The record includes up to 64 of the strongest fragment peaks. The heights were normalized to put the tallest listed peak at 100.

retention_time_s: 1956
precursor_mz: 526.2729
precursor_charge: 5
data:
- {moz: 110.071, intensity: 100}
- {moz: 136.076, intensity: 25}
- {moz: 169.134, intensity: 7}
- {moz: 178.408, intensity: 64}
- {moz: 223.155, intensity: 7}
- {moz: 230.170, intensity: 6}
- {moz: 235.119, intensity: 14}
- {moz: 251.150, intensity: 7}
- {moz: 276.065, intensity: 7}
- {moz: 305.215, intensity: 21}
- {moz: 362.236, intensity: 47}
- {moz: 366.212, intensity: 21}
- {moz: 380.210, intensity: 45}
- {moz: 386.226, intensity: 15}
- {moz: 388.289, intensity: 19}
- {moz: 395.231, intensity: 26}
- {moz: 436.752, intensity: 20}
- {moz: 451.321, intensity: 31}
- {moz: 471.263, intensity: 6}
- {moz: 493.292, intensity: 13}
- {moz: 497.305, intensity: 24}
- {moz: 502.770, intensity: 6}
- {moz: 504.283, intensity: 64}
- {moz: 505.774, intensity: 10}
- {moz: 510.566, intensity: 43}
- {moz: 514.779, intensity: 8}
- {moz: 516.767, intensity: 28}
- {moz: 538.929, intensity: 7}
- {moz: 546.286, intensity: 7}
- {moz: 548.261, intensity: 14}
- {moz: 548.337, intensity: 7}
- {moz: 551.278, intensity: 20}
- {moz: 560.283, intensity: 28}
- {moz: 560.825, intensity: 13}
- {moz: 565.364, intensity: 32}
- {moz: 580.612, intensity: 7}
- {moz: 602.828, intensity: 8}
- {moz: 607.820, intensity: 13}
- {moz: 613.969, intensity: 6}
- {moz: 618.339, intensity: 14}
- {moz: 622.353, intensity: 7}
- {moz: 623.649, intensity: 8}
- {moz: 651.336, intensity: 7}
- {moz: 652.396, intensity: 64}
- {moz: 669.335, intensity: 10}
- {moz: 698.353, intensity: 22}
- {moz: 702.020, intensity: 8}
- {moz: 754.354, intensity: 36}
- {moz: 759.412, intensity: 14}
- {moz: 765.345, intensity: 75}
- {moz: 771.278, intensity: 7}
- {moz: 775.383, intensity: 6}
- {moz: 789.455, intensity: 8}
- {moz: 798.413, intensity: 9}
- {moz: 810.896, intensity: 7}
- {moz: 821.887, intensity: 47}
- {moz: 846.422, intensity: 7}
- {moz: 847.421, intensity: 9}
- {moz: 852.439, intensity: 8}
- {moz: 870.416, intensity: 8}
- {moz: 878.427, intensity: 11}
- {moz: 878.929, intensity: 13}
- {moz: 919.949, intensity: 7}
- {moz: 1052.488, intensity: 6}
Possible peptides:
#1 (+304.21)-GYPHLC(+57.02)SIC(+57.02)DLPVHSNK(+304.21), carrying a sodium ion in place of a proton (+21.982 Da) at an undetermined site (highly likely)
Source protein: Matrin-3 (MATR3, P43243)
Position in protein: 288-304
Protein's organism: Homo sapiens
Precursor neutral mass: 2626.328 Da
Fragment assignments: 451.321 y1, 565.364 y2, 652.396 y3, 789.455 y4, 395.231 y4++, 493.292 y6++, 618.339 y8++, 698.353 y9++, 798.413 y11++, 878.427 y12++, 623.649 y13+++, 669.335 y14+++, 362.236 b1, 622.353 b3, 759.412 b4, 380.210 b4++, 436.752 b5++, 516.767 b6++, 560.283 b7++, 765.345 b10++, 821.887 b11++, 870.416 b12++, 919.949 b13++, 548.337 y2-NH3, 386.226 y4-H2O++, 551.278 b7-H2O++, 607.820 b8-H2O++, 497.305 a2, 223.155 internal HL-CO, 235.119 internal PH, 251.150 internal HL, 110.071 imm H, 136.076 imm Y, 305.215 tag ion, 878.929 y12++ M+1

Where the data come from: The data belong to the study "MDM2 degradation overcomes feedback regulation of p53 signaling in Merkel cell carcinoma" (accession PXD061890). The biological source of the sample is Homo sapiens. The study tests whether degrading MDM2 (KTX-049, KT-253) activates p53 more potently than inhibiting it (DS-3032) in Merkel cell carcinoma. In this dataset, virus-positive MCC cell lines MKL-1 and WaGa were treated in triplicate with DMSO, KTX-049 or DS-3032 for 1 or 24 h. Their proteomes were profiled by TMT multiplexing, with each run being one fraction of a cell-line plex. The proteins were cleaved with trypsin. Measured on Orbitrap Fusion Lumos (HCD).